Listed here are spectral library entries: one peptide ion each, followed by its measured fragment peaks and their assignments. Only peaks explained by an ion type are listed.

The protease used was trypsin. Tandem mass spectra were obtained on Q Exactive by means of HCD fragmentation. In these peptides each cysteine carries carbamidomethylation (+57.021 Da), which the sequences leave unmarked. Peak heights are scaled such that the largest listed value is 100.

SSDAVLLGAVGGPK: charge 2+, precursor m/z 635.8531
```
(129.066,5.7) = int. GA
(129.102,11.8) = y1-H2O
(130.086,4.8) = y1-NH3
(143.118,6.6) = int. AV-CO
(147.076,12.8) = a2
(147.112,10.2) = y1
(157.060,12.6) = b2-H2O
(159.076,5.6) = int. DA-CO
(171.112,8.5) = int. AV
(175.071,16.8) = b2
(185.164,6.5) = int. VL-CO
(187.071,11.4) = int. DA
(213.159,7.6) = int. VL
(226.154,7.5) = y2-H2O
(228.134,4.7) = int. GAV
(242.149,4.7) = int. LGA
(244.165,23.3) = y2
(272.087,31.5) = b3-H2O
(274.103,11.6) = int. SDA
(284.196,9.0) = int. AVL
(286.139,12.5) = int. DAV
(290.097,61.4) = b3
(301.186,21.4) = y3
(333.139,13.1) = a4
(343.124,14.8) = b4-H2O
(358.207,43.7) = y4
(361.134,63.8) = b4
(373.171,4.9) = int. SDAV
(432.208,13.1) = a5
(442.192,12.0) = b5-H2O
(457.276,17.6) = y5
(460.203,24.2) = b5
(528.313,13.6) = y6
(555.276,5.7) = b6-H2O
(573.286,8.7) = b6
(585.334,100.0) = y7
(698.417,62.5) = y8
(811.501,84.8) = y9
(910.569,23.1) = y10
(981.606,7.3) = y11
```
Estimated probability: 99%

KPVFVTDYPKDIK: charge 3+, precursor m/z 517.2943
```
(120.081,36.3) = imm F
(129.102,100.0) = y1-H2O
(130.086,29.0) = y1-NH3
(136.076,66.9) = imm Y
(147.113,63.0) = y1
(169.133,57.9) = int. PV-CO
(197.128,44.6) = int. PV
(201.123,6.1) = int. VT
(219.149,27.0) = int. VF-CO
(226.155,40.5) = b2
(242.186,10.1) = y2-H2O
(247.144,18.3) = int. VF
(260.197,88.5) = y2
(300.689,8.5) = y5++
(307.212,13.0) = b3-H2O
(325.223,10.5) = b3
(341.182,32.3) = int. PKD
(344.197,29.1) = int. PVF
(375.224,9.3) = y3
(382.221,8.1) = y6++
(443.265,7.6) = int. PVFV
(454.264,9.0) = int. PKDI
(472.293,14.7) = b4
(490.258,5.6) = y8++
(503.319,7.2) = y4
(504.245,15.0) = int. DYPK
(571.360,12.2) = b5
(600.372,40.0) = y5
(613.328,6.3) = y10++
(645.840,12.6) = b11++
(659.338,7.1) = int. PVFVTD
(711.390,6.0) = y12++
(763.434,14.7) = y6
(770.415,4.8) = b7-NH3
(787.434,24.8) = b7
(878.462,9.2) = y7
(932.479,5.4) = b8-H2O
(950.496,13.6) = b8
(979.510,21.9) = y8
(1078.578,7.9) = y9
(1225.648,15.0) = y10
```
Estimated probability: 99%

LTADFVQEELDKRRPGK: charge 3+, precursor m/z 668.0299
```
(145.097,9.1) = int. TA-CO
(147.113,4.5) = y1
(173.092,7.0) = int. TA
(187.144,50.7) = a2
(197.129,30.5) = b2-H2O
(215.139,32.8) = b2
(268.166,10.4) = b3-H2O
(288.119,10.8) = int. TAD
(307.198,4.9) = y5++
(334.140,6.1) = int. ADF
(371.246,12.6) = y6++
(401.203,5.4) = b4
(457.288,3.8) = y4
(549.823,5.6) = y9++
(614.339,6.5) = y10++
(678.373,21.6) = y11++
(727.907,27.0) = y12++
(741.484,16.6) = y6
(792.932,5.9) = y13-NH3++
(801.442,38.7) = y13++
(801.943,41.8) = y13++ M+1
(850.446,6.3) = y14-NH3++
(858.955,38.5) = y14++
(859.456,45.2) = y14++ M+1
(885.469,7.4) = y15-H2O++
(885.965,16.0) = y15-NH3++
(894.474,100.0) = y15++
(935.992,6.0) = y16-H2O++
(936.490,9.7) = y16-NH3++
(944.998,47.1) = y16++
```
Estimated probability: 99%

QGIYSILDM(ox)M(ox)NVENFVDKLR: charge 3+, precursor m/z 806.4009
```
(175.119,58.2) = y1
(282.145,31.5) = b3-NH3
(288.203,34.4) = y2
(376.153,19.4) = int. LDM(ox)
(416.298,62.3) = y3
(445.208,60.4) = b4-NH3
(531.324,46.6) = y4
(532.240,40.8) = b5-NH3
(630.393,34.0) = y5
(732.370,32.1) = y12-CH4SO++
(764.367,39.2) = y12++
(777.460,25.2) = y6
(789.882,57.7) = y13-CH4SO++
(821.880,66.2) = y13++
(846.424,74.7) = y14-CH4SO++
(869.917,15.5) = y14-NH3++
(878.423,88.9) = y14++
(891.505,61.8) = y7
(902.969,28.5) = y15-CH4SO++
(903.467,37.5) = y15-CH4SO++ M+1
(934.965,35.2) = y15++
(946.480,52.1) = y16-CH4SO++
(978.482,42.3) = y16++
(1020.547,100.0) = y8
(1119.614,32.9) = y9
(1233.660,32.6) = y10
```
Estimated probability: 99%

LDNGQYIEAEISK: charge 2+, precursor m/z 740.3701
```
(129.102,45.3) = y1-H2O
(130.086,18.3) = y1-NH3
(136.075,28.4) = imm Y
(147.112,32.9) = y1
(172.071,22.7) = int. NG
(186.087,15.1) = int. GQ
(201.087,14.9) = int. EA
(201.123,56.4) = a2
(216.134,18.6) = y2-H2O
(229.118,66.2) = b2
(230.076,20.4) = int. DN
(234.144,97.1) = y2
(243.133,12.8) = int. IE
(249.159,12.6) = int. YI-CO
(277.154,13.6) = int. YI
(287.098,24.5) = int. DNG
(300.129,35.6) = int. NGQ
(314.170,15.2) = int. IEA
(330.129,23.7) = int. EAE
(343.160,18.3) = b3
(347.228,53.3) = y3
(349.149,9.1) = int. GQY
(382.171,17.1) = b4-H2O
(400.181,24.6) = b4
(406.195,11.1) = int. YIE
(415.157,9.7) = int. DNGQ
(443.212,24.8) = int. IEAE
(458.260,10.9) = y4-H2O
(463.192,8.9) = int. NGQY
(476.270,26.3) = y4
(477.233,9.5) = int. YIEA
(511.212,13.3) = b5-NH3
(528.241,8.9) = b5
(547.307,55.0) = y5
(658.338,15.6) = y6-H2O
(674.277,10.9) = b6-NH3
(676.349,80.9) = y6
(789.433,79.7) = y7
(952.496,100.0) = y8
(1063.529,11.3) = y9-NH3
(1080.555,12.8) = y9
(1137.576,25.9) = y10
(1251.620,12.2) = y11
(1366.649,10.1) = y12
```
Estimated probability: 99%